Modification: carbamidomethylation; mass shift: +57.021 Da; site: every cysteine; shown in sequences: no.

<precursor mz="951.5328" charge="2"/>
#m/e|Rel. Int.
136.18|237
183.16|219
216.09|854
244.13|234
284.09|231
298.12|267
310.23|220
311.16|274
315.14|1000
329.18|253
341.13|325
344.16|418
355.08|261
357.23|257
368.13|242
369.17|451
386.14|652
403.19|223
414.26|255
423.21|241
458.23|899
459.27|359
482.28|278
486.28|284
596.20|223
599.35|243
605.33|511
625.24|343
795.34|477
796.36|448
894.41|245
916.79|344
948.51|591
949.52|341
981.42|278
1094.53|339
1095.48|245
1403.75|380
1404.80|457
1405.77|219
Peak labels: b2 = 216.09 | y2-18 = 244.13 | b3-17 = 298.12 | b3 = 315.14 | b4-18 = 368.13 | b4-17 = 369.17 | b4 = 386.14 | b5-17 or y9-18^2+ = 482.28 | b6 = 596.20 | y5 = 625.24 | y7 = 795.34 | y8 = 894.41 | y9 = 981.42 | y10 = 1094.53 | y10 isotope = 1095.48 | y13 = 1403.75
Best hit: SQVALPLVLSVGLFESDK [0.99]
Monoisotopic mass: 1901.0510 Da
Error: +0.0 ppm
Matched intensity: 45%
Cleavages seen: 10 of 17
Protein match: Cobalamin synthesis protein, P47K (Tery_0441, Q119C4)
Species: Trichodesmium erythraeum
Observed mass: 1901.051 Da

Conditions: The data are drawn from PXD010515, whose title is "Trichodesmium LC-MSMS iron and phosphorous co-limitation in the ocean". Sample origin: Trichodesmium erythraeum IMS101. Experimental condition: strain: IMS101. The peptides result from digestion with trypsin. MS used: Orbitrap Fusion. Fragment m/z values are accurate only to about 0.5.